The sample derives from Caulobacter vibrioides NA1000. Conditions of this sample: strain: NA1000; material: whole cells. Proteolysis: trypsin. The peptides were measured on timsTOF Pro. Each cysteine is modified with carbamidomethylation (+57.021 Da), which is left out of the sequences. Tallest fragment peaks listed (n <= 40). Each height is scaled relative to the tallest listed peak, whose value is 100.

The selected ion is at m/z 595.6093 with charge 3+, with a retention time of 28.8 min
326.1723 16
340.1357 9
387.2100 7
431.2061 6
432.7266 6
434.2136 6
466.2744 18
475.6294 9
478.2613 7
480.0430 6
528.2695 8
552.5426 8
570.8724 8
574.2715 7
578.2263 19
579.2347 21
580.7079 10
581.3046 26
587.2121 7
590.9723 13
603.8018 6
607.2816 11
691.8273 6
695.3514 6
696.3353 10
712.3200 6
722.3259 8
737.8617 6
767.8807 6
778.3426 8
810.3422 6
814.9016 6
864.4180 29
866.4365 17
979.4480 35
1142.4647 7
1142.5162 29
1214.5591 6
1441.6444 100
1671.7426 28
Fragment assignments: 326.1723 = b3-H2O | 466.2744 = y3 | 578.2263 = PMAYD internal | 581.3046 = y4 | 607.2816 = y10(2+) | 696.3353 = y5 | 712.3200 = y12-H2O(2+) | 864.4180 = y7 | 979.4480 = y8 | 1142.5162 = y9 | 1441.6444 = y12 | 1671.7426 = y14
Interpretation: LTEPMAYDPADDRYK
Reliability: almost certain
Mods: none
Elemental formula: C78H117N19O27S
Theoretical neutral mass: 1783.8087 Da
Mass error: -1.5 ppm
Share of listed intensity explained: 59%
Bond coverage: 9 of 14
Protein match: NAD-dependent formate dehydrogenase alpha subunit (CCNA_01301, A0A0H3C930)
Location: 113-127
Species: Caulobacter vibrioides
Residues the ladder does not order: T2-E3, P4-M5, P9-A10, R13-K15